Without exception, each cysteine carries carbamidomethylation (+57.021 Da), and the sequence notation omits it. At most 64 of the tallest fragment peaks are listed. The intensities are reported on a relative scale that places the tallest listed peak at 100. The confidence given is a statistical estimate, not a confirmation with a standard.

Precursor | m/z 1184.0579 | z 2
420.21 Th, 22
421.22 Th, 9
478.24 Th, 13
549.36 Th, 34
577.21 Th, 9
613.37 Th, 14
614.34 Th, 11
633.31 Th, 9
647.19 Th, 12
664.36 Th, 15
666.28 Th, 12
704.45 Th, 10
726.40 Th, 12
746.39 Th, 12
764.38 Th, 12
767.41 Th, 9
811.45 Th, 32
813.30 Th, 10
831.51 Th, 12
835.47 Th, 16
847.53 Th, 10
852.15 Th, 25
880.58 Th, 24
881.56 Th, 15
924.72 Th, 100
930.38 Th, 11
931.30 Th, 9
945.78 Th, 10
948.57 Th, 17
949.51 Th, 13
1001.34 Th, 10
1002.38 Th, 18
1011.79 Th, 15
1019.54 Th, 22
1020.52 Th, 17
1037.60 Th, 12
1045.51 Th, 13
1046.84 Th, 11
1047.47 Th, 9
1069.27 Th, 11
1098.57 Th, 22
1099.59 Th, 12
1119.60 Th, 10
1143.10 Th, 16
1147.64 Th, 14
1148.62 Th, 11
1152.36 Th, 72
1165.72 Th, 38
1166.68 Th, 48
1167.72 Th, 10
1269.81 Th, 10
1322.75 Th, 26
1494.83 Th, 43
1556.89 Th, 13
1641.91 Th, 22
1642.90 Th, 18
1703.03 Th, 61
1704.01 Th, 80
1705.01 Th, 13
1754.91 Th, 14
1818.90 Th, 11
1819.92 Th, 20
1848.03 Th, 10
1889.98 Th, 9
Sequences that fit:
#1 PIVSTDIM[Oxidation]GDSHSSIFDATETK, confident
Modified residues: oxidation on M8 | Monoisotopic mass: 2366.0948 Da | Precursor error: +2.7 ppm | Explained intensity: 45% | Protein match: Glyceraldehyde-3-phosphate dehydrogenase (H641_06730, U1EWK7) | Location: 280-301 | Precursor neutral mass: 2366.101 Da | Order not shown by the fragments: P1-D6, S11-H12, T19-K22
Explained peaks: 478.24 is y4, 549.36 is y5, 613.37 is b6, 664.36 is y6, 726.40 is b7, 811.45 is y7, 924.72 is y8, 930.38 is b9, 945.78 is b18++, 1011.79 is y9, 1045.51 is b10, 1098.57 is y10, 1099.59 is y10 M+1, 1269.81 is b12, 1322.75 is y12, 1494.83 is y14, 1556.89 is b15, 1641.91 is y15, 1642.90 is y15 M+1, 1704.01 is b16, 1705.01 is b16 M+1, 1754.91 is y16, 1818.90 is b17, 1889.98 is b18

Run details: Derived from Cutibacterium granulosum DSM 20700. Protein digestion was performed with trypsin. Instrument: Orbitrap Fusion Lumos, CID. The fragment scans are low resolution (about ±0.5 m/z).